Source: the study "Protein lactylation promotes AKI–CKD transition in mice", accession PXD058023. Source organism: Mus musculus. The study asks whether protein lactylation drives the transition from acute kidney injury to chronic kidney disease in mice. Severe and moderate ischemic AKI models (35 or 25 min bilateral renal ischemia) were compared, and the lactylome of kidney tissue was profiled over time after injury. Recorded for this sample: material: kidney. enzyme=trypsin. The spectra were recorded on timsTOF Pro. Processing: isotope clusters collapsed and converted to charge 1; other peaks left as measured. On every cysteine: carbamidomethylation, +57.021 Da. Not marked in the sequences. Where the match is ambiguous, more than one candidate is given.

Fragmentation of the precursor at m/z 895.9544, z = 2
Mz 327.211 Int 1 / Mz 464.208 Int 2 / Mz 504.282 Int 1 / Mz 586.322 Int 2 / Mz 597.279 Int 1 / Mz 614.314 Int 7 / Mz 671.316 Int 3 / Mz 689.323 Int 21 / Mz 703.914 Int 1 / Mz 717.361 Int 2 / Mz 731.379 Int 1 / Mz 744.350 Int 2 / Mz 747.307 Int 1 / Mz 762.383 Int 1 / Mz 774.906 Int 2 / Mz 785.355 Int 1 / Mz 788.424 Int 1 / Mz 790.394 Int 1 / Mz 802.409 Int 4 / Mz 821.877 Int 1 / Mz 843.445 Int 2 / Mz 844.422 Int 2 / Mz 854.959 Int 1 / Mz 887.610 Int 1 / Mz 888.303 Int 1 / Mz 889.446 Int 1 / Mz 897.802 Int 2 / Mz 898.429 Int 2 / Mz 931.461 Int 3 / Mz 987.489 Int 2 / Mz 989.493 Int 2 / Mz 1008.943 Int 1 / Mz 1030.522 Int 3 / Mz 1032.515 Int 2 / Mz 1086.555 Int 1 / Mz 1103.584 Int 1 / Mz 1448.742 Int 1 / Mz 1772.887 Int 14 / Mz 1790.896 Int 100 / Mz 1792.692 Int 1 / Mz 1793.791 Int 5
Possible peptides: {"QDVGK(hib)FVELPGAEMGK": "about even, 40%"}
Measured neutral mass: 1789.894 Da
Fragment assignments: {"y7+": 689.323, "y8+": 802.409, "y9+": 931.461, "y10+": 1030.522, "y13+": 1448.742, "b5+": 614.314, "b8+": 989.493, "y7-H2O+": 671.316, "b6-NH3+": 744.350, "a5+": 586.322, "parent+": 1790.896}